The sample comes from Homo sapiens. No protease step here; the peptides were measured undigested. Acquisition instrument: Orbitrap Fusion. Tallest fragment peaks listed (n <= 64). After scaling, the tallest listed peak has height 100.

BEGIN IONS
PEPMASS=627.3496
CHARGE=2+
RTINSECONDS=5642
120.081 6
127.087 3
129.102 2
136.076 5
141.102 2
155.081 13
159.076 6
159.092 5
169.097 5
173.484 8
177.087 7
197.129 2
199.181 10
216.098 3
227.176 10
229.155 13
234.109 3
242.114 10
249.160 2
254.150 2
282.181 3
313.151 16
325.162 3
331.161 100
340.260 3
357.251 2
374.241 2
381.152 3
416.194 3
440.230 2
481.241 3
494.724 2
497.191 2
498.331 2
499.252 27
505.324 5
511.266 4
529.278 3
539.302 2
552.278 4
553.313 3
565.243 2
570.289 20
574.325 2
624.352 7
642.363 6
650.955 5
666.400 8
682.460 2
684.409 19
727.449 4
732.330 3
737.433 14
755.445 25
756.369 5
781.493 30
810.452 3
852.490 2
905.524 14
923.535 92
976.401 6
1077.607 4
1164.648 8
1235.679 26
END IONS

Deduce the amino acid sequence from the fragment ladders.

At charge 2+, a precursor m/z of 627.3496 gives a neutral mass of 1252.685 Da.

Here is the y series, read from the C-terminus and starting from water plus a proton (19.018):
y2 177.087: +158.069 = maybe A + S, or G + T; order not shown
y3 234.109: +57.022 = G
y4 331.161: +97.052 = P
y6 499.252: +168.091 = maybe A + P; order not shown
y7 570.289: +71.037 = A
y8 756.369: +186.080 = W
What is left from the last y ion to MH+: 497.32 = a gap, left open

b ladder from the N-terminus, baseline proton = 1.007:
b2 227.176: +226.169 = perhaps L/I + L/I
b3 340.260: +113.084 = L/I
b5 498.331: +158.071 = maybe A + S, or G + T; order not shown
b6 684.409: +186.078 = W
b7 755.445: +71.036 = A
b9 923.535: +168.090 = maybe A + P; order not shown
b11 1077.607: +154.072 = maybe G + P; order not shown
b12 1164.648: +87.041 = S
Subtract the last b ion from the whole peptide (MH+, less water): 71.03 = A

Result: <gap 226.169>L<gap 158.071>WA<gap 168.090>PGSA, incomplete where a mass is shown. Mass does not tell L from I, so L stands for either.

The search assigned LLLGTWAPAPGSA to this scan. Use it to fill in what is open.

LL accounts for the 226.169 gap (calc. 226.168).
GT accounts for the 158.071 gap (calc. 158.069).
PA accounts for the 168.090 gap (calc. 168.090).
Its calculated mass is 1252.682 Da, and the precursor gives 1252.685.

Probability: 0.99
Peak assignments:
int(PG-CO): 127.087
int(AP-CO): 141.102
int(PG): 155.081
y2-H2O: 159.076
immonium W: 159.092
int(AP): 169.097
y2: 177.087
a2: 199.181
y3-H2O: 216.098
b2: 227.176
y3: 234.109
int(PGS): 242.114
y4-H2O: 313.151
y4: 331.161
b3: 340.260
int(GTWA): 416.194
y6-H2O: 481.241
b5: 498.331
y6: 499.252
y7-H2O: 552.278
y7: 570.289
b6-H2O: 666.400
b6: 684.409
a7: 727.449
b7-H2O: 737.433
b7: 755.445
y8: 756.369
b9-H2O: 905.524
b9: 923.535
b11: 1077.607
b12: 1164.648